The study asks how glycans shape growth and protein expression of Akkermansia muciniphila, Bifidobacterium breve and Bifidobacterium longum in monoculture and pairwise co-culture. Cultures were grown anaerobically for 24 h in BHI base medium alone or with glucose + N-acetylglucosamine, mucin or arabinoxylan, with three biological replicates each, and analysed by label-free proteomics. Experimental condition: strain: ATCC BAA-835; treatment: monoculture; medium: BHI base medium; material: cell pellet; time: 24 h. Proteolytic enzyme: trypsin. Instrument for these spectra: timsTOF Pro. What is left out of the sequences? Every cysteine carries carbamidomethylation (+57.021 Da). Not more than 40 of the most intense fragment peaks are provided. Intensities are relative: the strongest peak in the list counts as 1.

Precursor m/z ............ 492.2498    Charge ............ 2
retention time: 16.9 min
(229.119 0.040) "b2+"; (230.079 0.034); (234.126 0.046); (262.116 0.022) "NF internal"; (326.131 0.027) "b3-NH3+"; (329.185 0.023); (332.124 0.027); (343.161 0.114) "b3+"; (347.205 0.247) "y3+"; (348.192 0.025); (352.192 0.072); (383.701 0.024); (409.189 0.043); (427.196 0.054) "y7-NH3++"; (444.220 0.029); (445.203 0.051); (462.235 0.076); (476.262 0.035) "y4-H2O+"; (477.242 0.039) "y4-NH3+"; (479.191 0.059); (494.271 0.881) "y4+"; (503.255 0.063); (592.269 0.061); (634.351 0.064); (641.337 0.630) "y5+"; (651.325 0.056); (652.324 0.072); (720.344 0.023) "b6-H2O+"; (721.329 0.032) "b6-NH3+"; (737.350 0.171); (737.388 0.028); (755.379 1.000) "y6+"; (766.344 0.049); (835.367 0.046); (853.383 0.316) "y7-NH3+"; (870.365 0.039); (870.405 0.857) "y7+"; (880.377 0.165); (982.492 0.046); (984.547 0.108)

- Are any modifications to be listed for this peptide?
  Negative.

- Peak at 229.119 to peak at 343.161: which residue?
  A residue mass of 114.043, that of asparagine (N), matches the observed gap of 114.042.

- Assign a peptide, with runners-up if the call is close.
  1. LDNFFTAR | 99%

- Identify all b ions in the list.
  b2 and b3.